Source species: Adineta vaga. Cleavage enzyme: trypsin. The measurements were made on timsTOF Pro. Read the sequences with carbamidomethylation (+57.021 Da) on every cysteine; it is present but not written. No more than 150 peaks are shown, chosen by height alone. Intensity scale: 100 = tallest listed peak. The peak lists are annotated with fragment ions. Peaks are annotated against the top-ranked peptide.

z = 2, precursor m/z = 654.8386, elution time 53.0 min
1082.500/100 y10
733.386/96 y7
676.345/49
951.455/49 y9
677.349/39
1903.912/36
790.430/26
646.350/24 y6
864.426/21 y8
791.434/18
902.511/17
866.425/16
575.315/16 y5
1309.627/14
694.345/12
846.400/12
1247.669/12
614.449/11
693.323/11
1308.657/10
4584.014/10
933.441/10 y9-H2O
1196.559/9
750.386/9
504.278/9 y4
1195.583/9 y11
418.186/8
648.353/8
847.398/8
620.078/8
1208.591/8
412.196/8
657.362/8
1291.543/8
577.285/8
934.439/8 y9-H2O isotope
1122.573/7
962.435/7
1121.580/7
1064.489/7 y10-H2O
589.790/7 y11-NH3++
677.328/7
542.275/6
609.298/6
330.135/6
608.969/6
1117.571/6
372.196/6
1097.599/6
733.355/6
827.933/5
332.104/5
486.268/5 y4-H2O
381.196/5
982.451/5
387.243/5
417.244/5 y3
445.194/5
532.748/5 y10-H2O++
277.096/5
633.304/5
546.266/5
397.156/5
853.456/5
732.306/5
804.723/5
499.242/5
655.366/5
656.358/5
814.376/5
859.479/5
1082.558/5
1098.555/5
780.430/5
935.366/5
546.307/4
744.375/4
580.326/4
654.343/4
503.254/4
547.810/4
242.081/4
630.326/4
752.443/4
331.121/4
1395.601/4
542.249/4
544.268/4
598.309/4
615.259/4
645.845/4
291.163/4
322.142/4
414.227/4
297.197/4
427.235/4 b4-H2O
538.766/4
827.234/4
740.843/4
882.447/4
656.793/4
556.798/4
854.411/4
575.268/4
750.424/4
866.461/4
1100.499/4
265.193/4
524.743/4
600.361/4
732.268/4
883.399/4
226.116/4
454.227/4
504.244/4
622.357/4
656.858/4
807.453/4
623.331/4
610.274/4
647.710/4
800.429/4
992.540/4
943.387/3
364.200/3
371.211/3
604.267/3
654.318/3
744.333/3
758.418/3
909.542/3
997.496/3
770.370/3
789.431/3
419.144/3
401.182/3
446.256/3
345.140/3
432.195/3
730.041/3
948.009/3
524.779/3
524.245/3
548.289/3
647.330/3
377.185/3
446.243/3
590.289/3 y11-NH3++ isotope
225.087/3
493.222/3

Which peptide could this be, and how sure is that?
  ILMSMSAASELR | 0.99
Another precursor seems to contribute: VSGCLIVCIER, 2+, precursor 653.34. Ions: b6 630.326, y5 676.345, y6 789.431, y7 902.511